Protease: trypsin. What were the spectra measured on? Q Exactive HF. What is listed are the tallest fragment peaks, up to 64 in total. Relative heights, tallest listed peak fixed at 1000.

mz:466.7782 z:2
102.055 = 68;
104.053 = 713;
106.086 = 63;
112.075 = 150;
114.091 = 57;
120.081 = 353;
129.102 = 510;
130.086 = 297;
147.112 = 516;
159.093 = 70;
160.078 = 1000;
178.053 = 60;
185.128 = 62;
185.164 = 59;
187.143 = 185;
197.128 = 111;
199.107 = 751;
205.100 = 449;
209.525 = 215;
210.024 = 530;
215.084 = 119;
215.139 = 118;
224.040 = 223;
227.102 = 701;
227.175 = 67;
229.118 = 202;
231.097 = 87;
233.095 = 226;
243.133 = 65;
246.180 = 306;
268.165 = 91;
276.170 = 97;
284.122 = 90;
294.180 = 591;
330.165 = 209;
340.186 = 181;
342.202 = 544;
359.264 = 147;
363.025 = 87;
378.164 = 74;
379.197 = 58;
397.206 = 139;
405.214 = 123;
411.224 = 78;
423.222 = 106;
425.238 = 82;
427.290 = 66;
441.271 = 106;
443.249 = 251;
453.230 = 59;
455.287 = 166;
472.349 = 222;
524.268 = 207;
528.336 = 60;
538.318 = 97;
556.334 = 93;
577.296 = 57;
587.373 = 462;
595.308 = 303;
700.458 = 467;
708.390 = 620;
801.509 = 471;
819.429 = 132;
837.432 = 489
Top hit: MTIDLLVK
Reliability: confident, 99%
Modifications: none; Chemical formula: C42H77N9O12S; Calculated mass: 931.5412 Da; Cleavages seen: 7 of 7; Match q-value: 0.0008; Stretches of unproven order: none
Annotation:
imm. M	104.053
y1-H2O	129.102
y1-NH3	130.086
y1	147.112
a2	205.100
b2-H2O	215.084
b2	233.095
y2	246.180
int. TID	330.165
int. IDL	342.202
y3	359.264
int. DLLV	441.271
int. TIDL	443.249
int. IDLL	455.287
y4	472.349
y5	587.373
y6	700.458
y7	801.509